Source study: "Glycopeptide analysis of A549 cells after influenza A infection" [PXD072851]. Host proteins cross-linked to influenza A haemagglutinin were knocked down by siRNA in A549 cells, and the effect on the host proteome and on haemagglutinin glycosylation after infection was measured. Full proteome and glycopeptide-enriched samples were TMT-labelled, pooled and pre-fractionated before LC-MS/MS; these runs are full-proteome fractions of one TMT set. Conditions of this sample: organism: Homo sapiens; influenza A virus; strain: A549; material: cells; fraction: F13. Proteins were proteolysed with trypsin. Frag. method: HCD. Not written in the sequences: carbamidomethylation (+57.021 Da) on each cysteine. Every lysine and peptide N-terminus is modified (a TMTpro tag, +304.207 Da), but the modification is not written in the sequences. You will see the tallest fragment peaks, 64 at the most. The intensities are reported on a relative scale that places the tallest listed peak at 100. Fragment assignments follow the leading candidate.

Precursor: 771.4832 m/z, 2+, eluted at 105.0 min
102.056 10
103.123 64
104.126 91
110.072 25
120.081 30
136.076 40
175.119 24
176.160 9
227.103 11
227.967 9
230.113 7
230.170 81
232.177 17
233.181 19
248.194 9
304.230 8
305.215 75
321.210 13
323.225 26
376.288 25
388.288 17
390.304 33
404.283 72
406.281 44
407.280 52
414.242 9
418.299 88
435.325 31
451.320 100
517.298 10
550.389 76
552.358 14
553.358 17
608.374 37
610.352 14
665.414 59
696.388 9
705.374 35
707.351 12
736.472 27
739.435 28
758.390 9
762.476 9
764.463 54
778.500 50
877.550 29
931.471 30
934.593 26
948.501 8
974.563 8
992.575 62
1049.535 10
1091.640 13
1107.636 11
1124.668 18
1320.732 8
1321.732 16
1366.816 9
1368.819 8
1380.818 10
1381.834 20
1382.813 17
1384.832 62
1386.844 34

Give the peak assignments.
305.215 -> whole tag; 390.304 -> a1; 418.299 -> b1; 451.320 -> y1; 550.389 -> y2; 608.374 -> b2; 665.414 -> y3; 736.472 -> a4; 762.476 -> precursor-H2O++; 764.463 -> b4; 778.500 -> y4; 877.550 -> b5; 934.593 -> y6; 974.563 -> b6-H2O; 992.575 -> b6; 1091.640 -> b7; 1107.636 -> y7-NH3; 1124.668 -> y7

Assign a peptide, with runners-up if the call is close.
LW(kyn)GVIDVK [strong]